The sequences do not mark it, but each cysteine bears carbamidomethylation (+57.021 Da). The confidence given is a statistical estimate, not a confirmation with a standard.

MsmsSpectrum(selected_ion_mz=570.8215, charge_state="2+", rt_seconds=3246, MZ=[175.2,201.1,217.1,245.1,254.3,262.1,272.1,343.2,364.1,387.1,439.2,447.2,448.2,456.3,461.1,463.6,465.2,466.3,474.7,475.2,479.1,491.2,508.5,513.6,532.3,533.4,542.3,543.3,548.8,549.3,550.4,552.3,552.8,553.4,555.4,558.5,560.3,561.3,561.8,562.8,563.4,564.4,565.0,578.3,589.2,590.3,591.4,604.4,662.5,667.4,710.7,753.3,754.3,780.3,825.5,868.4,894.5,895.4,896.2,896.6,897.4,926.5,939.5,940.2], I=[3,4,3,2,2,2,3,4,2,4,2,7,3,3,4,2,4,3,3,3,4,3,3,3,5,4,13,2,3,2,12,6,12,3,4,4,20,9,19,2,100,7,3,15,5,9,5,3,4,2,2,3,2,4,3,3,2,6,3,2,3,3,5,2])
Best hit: LTTYVPPPPR
Certainty: 99%
Formula: C54H85N13O14; Monoisotopic mass: 1139.6339 Da; Mass error: -4.8 ppm; Bond coverage: 6 of 9; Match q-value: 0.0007; Taxon: Prymnesium parvum; Measured neutral mass: 1139.628 Da; Residues the ladder does not order: L1-T2
Identified fragments:
* 175.2 = y1+
* 272.1 = y2+
* 550.4 = a5+
* 560.3 = b5-H2O+
* 561.3 = b5-H2O+ M+1
* 561.8 = precursor-H2O++
* 563.4 = y5+
* 564.4 = y5+ M+1
* 578.3 = b5+
* 662.5 = y6+
* 825.5 = y7+
* 926.5 = y8+

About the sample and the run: This sample is of Prymnesium parvum origin. Sample details: strain: 12B1; material: lyophilized cell pellet; extract: tryptic peptides (urea/SDS lysate). Proteolysis: trypsin. Measured on Orbitrap Fusion (CID). Fragment tolerance: 0.5 m/z.